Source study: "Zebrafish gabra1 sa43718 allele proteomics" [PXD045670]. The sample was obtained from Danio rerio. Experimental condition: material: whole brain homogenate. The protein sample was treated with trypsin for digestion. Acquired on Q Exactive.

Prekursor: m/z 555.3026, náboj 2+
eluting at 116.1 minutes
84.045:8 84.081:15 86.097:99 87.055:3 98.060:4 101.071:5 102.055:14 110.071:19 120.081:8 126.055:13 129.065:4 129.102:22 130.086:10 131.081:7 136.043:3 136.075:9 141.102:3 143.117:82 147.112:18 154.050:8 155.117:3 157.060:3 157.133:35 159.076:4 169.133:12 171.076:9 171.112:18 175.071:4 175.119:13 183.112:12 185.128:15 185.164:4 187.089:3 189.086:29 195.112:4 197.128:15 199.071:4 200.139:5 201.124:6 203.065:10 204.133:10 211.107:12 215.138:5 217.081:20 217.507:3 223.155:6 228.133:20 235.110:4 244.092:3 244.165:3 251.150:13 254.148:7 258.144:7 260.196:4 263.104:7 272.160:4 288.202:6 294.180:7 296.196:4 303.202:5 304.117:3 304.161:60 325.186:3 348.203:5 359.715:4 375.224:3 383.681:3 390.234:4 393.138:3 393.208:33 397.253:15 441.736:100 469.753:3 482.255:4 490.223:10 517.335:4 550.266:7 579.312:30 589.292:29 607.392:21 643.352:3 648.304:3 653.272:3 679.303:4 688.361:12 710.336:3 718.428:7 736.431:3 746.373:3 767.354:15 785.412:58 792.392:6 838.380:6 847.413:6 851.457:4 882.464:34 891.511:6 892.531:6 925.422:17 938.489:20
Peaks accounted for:
| m/z | ion |
|---|---|
| 84.045 | imm(E-H2O) |
| 86.097 | imm(L/I) |
| 87.055 | imm(N) |
| 102.055 | imm(E) |
| 175.119 | y1 |
| 200.139 | a2 |
| 211.107 | b2-NH3 |
| 228.133 | b2 |
| 294.180 | internal PPV |
| 296.196 | internal PVV |
| 304.161 | y2 |
| 325.186 | b3 |
| 393.208 | y7++ |
| 441.736 | y8++ |
| 482.255 | internal PVVAD |
| 490.223 | y4 |
| 579.312 | internal PPVVAD |
| 589.292 | y5 |
| 688.361 | y6 |
| 785.412 | y7 |
| 882.464 | y8 |
ID: LNPPVVADER 99%
Formula: C48H80N14O16 | Bonds covered: 7 of 9 | Observed mass: 1108.591 Da